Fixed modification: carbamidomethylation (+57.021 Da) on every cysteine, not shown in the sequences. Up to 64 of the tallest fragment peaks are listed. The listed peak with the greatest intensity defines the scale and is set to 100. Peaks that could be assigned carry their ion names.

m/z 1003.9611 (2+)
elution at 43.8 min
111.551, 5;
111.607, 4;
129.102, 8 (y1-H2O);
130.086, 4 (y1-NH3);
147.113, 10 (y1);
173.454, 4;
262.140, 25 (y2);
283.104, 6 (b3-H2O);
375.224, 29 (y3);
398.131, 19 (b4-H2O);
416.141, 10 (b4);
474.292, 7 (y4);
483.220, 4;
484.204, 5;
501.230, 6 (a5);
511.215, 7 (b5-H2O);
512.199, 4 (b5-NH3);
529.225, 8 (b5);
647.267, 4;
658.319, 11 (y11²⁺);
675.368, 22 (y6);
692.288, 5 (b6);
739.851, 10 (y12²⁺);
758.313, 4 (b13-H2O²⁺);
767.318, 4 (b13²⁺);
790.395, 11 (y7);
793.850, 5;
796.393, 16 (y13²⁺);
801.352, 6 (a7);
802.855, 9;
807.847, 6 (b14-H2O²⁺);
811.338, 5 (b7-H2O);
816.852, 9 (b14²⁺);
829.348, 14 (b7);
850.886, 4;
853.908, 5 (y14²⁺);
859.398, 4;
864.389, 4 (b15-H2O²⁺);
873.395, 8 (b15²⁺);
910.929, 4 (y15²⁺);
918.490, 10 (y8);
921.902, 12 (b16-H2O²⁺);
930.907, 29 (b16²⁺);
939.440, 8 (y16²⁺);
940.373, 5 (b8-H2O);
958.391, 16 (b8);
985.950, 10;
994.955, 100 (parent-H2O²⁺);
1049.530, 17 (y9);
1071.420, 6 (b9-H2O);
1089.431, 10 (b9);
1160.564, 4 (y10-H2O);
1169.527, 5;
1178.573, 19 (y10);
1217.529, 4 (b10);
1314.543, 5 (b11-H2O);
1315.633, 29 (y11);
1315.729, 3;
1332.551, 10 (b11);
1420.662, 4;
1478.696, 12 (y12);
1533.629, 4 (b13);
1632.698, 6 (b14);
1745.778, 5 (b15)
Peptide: EGNDLYHEMKDSNVLDK (0.99)
Elemental formula: C84H131N23O32S
Theoretical neutral mass: 2005.9051 Da
Intensity explained: 89%
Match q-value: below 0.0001
Species: Sulfurospirillum multivorans
Order not fixed by the main ion series: S12-N13

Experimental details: Species listed for the study: Sulfurospirillum multivorans and Sulfurospirillum cavolei NBRC 109482. Conditions of this sample: material: cells; extract: crude extract, short SDS gel cleanup. Peptides were produced with trypsin as the protease. Spectra from Orbitrap Fusion, fragmentation method HCD.